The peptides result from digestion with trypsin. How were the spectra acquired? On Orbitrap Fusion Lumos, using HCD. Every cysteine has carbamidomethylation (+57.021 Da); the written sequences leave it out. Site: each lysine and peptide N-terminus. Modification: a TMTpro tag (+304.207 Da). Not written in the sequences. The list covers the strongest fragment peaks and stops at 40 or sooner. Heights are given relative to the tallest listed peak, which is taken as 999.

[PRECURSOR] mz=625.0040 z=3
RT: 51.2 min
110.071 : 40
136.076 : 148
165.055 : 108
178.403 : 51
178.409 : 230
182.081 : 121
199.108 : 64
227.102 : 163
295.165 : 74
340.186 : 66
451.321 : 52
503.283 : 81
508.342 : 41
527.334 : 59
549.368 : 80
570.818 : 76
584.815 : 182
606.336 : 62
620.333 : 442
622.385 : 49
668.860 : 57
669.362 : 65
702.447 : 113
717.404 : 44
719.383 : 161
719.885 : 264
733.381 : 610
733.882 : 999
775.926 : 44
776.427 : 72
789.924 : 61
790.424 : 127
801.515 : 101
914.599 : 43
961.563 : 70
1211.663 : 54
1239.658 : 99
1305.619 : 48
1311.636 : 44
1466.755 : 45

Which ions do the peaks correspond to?
182.08: y1
295.17: y2
503.28: b5^2+
584.82: b6^2+
1239.66: b7
620.33: b7^2+
668.86: b8^2+
733.38: b9^2+
789.92: b10^2+
1211.66: a7
340.19: int. PEL
110.07: Imm-H
136.08: Imm-Y
669.36: b8^2+ M+1
733.88: b9^2+ M+1

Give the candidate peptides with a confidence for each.
RHPYFYAPELLY
Conf.: near certain, 99%

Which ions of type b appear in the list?
b5, b6, b7, b8, b9 and b10.